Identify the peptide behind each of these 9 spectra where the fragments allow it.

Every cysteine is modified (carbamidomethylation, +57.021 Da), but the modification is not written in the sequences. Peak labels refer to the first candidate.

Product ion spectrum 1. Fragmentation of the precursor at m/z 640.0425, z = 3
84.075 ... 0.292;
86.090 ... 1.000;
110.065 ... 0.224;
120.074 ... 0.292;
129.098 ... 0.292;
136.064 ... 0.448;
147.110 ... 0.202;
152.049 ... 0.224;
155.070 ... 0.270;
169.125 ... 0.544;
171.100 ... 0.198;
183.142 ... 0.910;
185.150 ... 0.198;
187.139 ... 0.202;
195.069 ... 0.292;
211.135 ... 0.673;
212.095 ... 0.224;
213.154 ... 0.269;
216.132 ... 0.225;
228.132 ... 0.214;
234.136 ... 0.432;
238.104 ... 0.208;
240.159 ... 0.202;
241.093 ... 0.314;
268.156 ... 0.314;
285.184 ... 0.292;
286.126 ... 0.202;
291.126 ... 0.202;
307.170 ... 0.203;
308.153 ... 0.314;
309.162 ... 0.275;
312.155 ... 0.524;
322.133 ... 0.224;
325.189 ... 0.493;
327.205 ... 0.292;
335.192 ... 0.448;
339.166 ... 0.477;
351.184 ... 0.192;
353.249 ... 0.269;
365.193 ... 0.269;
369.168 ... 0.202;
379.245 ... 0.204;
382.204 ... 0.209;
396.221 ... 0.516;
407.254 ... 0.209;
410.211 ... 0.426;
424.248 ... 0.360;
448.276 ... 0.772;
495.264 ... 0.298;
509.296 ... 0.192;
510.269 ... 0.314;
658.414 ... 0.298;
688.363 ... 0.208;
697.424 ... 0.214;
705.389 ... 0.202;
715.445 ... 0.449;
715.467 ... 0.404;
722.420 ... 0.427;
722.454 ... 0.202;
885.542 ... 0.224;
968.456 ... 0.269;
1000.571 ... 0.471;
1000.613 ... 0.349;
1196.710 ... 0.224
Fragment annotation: 147.110 y(1) | 216.132 y(2)-H2O | 228.132 internal-GLG | 312.155 internal-PVD | 325.189 internal-NPL | 327.205 b(3) | 335.192 y(3) | 424.248 b(4) | 448.276 y(4) | 658.414 y(6) | 697.424 y(7)-H2O | 705.389 b(7)-NH3 | 715.445 y(7) | 722.420 b(7) | 885.542 y(9) | 1000.571 y(10) | 1196.710 y(12)
Top candidate: IVNPLGQPVDGLGPILTSK
Confidence in the match: 99%
Could also be: none found
Modified residues: none
Taxon: Bacillus subtilis

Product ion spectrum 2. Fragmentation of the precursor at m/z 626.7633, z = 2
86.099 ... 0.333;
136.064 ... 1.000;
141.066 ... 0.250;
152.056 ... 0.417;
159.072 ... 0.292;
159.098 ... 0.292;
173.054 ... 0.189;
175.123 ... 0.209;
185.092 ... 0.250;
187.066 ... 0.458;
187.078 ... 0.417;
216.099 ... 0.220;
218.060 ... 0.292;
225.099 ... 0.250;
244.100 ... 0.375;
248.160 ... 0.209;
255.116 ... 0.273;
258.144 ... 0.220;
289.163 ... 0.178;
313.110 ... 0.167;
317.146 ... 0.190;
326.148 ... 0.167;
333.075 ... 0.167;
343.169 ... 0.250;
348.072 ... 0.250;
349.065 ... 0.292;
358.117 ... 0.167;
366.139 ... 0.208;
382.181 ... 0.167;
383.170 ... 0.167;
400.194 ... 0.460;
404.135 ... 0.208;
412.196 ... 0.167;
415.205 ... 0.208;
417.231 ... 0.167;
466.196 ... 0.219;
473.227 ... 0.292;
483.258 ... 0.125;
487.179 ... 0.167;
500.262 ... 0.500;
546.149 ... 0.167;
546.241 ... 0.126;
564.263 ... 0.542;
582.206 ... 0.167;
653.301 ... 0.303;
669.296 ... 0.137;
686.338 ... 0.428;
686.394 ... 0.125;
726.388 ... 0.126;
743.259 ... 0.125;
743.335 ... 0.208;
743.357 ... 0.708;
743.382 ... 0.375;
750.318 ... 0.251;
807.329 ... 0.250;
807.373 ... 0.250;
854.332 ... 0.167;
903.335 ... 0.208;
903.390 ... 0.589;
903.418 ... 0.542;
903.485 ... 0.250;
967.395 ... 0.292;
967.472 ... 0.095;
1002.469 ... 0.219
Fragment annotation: 258.144 a(3) | 289.163 y(2) | 400.194 y(3)-NH3 | 564.263 y(4) | 686.338 y(5)-CH4SO | 743.357 y(6)-CH4SO | 807.373 y(6) | 903.390 y(7)-CH4SO | 967.395 y(7)
Top candidate: DAVCGWM[Oxidation]QNR
Confidence in the match: 90%
Could also be: none found
Modified residues: oxidation on M7
Taxon: Bacillus subtilis

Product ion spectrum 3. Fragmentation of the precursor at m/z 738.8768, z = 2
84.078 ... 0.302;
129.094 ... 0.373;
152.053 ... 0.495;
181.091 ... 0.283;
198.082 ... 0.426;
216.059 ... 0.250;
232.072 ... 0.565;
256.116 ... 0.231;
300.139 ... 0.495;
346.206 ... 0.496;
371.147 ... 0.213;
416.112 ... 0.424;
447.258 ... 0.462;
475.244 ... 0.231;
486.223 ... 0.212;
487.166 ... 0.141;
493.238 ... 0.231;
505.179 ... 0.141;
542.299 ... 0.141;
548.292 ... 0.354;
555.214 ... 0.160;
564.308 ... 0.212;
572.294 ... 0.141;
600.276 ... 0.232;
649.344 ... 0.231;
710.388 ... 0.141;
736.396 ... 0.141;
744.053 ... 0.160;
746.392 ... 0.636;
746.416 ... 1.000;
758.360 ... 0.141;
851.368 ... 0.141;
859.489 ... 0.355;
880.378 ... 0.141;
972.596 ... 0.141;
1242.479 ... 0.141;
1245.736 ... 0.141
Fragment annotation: 232.072 b(2) | 346.206 y(4) | 447.258 y(5) | 487.166 b(5)-H2O | 505.179 b(5) | 649.344 y(7) | 746.416 y(8) | 859.489 y(9)
Top candidate: ACGESIIPTTTGAAK
Confidence in the match: 99%
Could also be: none found
Modified residues: only the fixed ones
Taxon: Bacillus subtilis

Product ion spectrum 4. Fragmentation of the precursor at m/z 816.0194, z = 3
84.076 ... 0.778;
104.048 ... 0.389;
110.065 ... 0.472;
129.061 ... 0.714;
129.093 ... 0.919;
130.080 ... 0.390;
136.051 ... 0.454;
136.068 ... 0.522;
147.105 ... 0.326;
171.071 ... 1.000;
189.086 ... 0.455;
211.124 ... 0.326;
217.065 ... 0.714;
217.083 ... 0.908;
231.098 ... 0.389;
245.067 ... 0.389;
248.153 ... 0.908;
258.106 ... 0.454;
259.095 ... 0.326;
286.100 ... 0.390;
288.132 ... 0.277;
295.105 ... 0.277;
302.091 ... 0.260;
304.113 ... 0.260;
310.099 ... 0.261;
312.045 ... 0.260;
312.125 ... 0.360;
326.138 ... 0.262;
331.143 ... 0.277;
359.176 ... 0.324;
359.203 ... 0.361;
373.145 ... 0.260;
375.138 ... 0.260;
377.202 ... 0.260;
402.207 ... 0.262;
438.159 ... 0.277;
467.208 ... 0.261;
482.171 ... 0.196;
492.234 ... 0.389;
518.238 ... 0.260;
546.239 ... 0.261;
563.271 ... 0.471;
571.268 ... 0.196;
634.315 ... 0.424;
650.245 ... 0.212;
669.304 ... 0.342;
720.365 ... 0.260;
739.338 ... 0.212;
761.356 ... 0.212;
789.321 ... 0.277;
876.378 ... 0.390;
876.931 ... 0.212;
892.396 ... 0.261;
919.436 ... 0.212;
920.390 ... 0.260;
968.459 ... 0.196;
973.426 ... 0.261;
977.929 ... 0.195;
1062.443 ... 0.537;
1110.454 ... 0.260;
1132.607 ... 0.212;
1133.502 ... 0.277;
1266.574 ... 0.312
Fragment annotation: 189.086 a(2) | 217.083 b(2) | 286.100 b(3)-H2O | 304.113 b(3) | 373.145 b(4)-H2O | 377.202 y(3) | 492.234 y(4) | 546.239 y(5)-NH3 | 563.271 y(5) | 634.315 y(6) | 876.378 y(8)-NH3 | 977.929 y(17)^2
Top candidate: TDSSTAMQDMREEAMQAADETK
Confidence in the match: 90%
Could also be: none found
Modified residues: none
Taxon: Bacillus subtilis

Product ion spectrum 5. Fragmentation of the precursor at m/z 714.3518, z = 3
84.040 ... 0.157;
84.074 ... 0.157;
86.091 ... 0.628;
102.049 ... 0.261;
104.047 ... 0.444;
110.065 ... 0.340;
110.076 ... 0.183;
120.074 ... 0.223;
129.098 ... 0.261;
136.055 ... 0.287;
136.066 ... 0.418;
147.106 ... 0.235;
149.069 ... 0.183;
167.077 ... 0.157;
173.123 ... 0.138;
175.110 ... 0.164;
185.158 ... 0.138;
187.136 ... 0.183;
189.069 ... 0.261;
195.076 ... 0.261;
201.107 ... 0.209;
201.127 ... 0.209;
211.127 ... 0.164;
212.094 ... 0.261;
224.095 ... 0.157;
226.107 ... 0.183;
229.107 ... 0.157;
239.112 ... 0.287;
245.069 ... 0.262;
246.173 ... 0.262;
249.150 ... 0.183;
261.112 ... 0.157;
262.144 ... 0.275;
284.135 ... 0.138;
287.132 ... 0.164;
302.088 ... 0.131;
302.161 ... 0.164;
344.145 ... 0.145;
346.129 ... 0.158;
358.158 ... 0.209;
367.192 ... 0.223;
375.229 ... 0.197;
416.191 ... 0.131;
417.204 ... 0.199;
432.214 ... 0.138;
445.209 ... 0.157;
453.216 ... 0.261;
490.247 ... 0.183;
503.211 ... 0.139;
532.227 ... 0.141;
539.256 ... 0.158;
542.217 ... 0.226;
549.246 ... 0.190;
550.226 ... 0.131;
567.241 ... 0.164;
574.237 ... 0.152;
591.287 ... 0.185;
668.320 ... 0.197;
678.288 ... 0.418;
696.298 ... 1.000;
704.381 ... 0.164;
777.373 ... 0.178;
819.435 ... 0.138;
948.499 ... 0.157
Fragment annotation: 239.112 b(2) | 284.135 b(5)^2 | 344.145 internal-DEV | 375.229 y(3) | 445.209 b(8)-NH3^2 | 453.216 b(4) | 490.247 y(4) | 549.246 b(5)-H2O | 550.226 b(5)-NH3 | 591.287 y(5) | 678.288 b(6)-H2O | 696.298 b(6) | 704.381 y(6)
Top candidate: HTVDNEPLSSLEDLTDEVK
Confidence in the match: 90%
Could also be: none found
Modified residues: none
Taxon: Bacillus subtilis

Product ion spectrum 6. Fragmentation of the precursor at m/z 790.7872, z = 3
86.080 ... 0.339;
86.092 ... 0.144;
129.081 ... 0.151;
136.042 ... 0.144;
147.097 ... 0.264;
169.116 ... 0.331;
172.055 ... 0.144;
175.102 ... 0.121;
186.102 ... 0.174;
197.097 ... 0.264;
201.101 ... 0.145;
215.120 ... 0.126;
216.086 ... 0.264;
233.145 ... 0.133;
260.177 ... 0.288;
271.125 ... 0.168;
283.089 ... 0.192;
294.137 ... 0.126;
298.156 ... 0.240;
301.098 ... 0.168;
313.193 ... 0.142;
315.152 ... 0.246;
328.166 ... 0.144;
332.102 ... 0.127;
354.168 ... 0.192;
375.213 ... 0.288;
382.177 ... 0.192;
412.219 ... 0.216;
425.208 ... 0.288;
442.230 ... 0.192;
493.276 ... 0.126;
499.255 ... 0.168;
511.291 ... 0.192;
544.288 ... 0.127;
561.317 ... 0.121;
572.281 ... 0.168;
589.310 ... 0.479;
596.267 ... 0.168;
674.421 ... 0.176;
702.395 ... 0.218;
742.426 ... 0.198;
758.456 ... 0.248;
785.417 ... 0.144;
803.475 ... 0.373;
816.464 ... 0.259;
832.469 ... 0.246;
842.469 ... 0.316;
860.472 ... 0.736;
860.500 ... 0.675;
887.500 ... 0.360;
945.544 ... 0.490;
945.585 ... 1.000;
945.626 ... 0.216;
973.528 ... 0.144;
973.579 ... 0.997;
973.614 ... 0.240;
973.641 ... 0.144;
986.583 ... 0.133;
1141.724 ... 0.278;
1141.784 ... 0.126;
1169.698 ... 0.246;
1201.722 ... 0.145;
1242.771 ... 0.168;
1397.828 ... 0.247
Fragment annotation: 313.193 b(3) | 425.208 b(4)-NH3 | 561.317 a(5) | 572.281 b(5)-NH3 | 589.310 b(5) | 702.395 b(6) | 742.426 b(14)^2 | 758.456 y(7) | 785.417 b(7)-H2O | 832.469 a(8) | 842.469 b(8)-H2O | 860.472 b(8) | 887.500 y(8) | 973.528 b(9) | 1169.698 b(11)
Top candidate: RGVEFLTGLPVTNVEGNVIDLK
Confidence in the match: 90%
Could also be: none found
Modified residues: none
Taxon: Bacillus subtilis

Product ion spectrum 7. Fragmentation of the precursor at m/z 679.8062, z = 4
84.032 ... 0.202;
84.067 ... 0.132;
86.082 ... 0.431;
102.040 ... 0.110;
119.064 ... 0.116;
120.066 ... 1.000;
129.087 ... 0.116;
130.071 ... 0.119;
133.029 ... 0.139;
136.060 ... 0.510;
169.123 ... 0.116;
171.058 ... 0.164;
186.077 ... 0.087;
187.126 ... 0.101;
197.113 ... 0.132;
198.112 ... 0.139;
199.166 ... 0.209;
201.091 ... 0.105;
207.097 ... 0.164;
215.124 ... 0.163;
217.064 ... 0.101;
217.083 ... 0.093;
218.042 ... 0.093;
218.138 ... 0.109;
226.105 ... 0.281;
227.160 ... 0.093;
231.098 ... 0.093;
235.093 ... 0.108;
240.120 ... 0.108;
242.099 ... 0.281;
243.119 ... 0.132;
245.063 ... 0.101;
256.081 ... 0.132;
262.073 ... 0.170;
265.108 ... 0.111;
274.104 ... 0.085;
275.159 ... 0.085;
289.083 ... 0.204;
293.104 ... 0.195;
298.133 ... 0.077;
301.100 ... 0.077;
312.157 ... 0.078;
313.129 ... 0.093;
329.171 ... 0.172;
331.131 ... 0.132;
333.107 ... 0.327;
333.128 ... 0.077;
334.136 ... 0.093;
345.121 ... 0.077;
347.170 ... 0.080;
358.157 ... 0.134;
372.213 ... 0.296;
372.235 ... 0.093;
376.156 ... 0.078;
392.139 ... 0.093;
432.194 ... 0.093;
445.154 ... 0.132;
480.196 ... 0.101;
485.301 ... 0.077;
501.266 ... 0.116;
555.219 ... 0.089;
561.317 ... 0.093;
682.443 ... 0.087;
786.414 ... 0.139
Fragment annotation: 333.128 b(3) | 432.194 b(4) | 561.317 y(5)
Top candidate: TCAVFGSGDTAYEFFCGAVDTLEAK
Confidence in the match: 60%
Could also be: none found

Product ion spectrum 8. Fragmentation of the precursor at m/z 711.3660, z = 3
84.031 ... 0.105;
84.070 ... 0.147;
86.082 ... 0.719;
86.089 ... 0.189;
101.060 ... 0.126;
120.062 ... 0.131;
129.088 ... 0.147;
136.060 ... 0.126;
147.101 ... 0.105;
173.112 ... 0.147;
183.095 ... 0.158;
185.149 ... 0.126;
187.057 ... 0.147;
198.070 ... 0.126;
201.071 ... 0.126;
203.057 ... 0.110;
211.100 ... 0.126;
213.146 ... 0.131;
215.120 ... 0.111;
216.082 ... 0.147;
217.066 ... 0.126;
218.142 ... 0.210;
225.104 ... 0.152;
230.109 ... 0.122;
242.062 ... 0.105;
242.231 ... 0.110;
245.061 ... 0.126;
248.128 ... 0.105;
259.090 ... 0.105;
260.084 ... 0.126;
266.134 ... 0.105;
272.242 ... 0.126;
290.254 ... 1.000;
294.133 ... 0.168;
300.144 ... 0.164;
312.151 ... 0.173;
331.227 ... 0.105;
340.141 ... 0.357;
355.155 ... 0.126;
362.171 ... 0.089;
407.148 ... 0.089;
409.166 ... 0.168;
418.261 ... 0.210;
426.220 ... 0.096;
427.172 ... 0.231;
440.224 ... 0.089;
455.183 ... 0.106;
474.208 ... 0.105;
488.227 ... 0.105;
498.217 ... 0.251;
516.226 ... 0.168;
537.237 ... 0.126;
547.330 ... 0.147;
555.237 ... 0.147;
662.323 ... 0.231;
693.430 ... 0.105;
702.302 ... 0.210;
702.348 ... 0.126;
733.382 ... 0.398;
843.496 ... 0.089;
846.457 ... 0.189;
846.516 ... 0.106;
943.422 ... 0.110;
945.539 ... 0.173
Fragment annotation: 312.151 a(3) | 331.227 y(3) | 409.166 b(4)-H2O | 418.261 y(4) | 427.172 b(4) | 537.237 b(5)-H2O | 555.237 b(5) | 662.323 y(6) | 702.302 b(6) | 733.382 y(7) | 846.457 y(8) | 945.539 y(9)
Top candidate: [Gln->pyro-Glu]-QDLSQFGDSLLVIADESLAK
Confidence in the match: 90%
Could also be: none found
Modified residues: cyclisation to pyroglutamate on the N-terminus
Taxon: Bacillus subtilis

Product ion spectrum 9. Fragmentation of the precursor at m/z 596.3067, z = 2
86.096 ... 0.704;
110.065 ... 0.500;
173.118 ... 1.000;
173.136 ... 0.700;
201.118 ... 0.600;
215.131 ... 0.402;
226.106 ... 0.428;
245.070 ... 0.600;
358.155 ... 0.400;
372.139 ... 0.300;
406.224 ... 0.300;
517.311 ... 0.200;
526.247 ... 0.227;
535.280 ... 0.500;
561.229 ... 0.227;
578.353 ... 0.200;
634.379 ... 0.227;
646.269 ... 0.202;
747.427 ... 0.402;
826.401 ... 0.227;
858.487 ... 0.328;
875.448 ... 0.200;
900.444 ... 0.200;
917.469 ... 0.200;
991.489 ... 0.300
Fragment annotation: 86.096 imm. L/I | 406.224 y(4) | 535.280 y(5) | 747.427 y(7) | 991.489 y(9)
Top candidate: TVDEIVESTAK
Confidence in the match: 90%
Could also be: none found
Modified residues: none
Taxon: Bacillus subtilis

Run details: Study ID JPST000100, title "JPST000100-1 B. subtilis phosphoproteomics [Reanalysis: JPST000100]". Sample from Bacillus subtilis. The sample was digested using trypsin. For these measurements the instrument was TripleTOF 5600.